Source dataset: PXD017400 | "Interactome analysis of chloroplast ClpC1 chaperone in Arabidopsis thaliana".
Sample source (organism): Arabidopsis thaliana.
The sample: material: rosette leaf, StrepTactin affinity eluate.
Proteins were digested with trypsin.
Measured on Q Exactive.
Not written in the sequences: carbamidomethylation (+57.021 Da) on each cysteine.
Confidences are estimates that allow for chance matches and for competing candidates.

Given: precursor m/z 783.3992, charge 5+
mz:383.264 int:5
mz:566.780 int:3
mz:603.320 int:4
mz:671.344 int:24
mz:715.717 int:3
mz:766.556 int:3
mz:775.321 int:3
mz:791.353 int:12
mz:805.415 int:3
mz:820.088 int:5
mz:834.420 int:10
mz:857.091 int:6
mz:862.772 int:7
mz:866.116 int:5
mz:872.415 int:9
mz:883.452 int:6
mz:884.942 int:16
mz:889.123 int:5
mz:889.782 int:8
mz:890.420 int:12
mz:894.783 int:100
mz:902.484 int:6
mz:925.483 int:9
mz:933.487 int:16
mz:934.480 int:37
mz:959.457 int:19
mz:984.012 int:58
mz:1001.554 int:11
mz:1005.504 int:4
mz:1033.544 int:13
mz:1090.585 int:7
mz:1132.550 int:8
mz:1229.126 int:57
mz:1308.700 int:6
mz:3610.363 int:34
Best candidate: QDAFTLDVLEVPQGSGSGFVWDKQGHIVTNYHVIR
Match confidence: highly likely, 90%
PTMs: none; Error: +0.0 ppm; Neutral mass: 3911.960 Da; Order not fixed by the main ion series: Q1-D7, L9-E10, P12-Q13, G14-V20, W21-Q24, G25-I27, T29-R35
Peak assignments:
902.484  y7
1001.554  y8
1308.700  y11
933.487  y15²⁺
1229.126  y22²⁺
894.783  y24³⁺
791.353  b7
890.420  b8
1132.550  b10
872.415  b8-H2O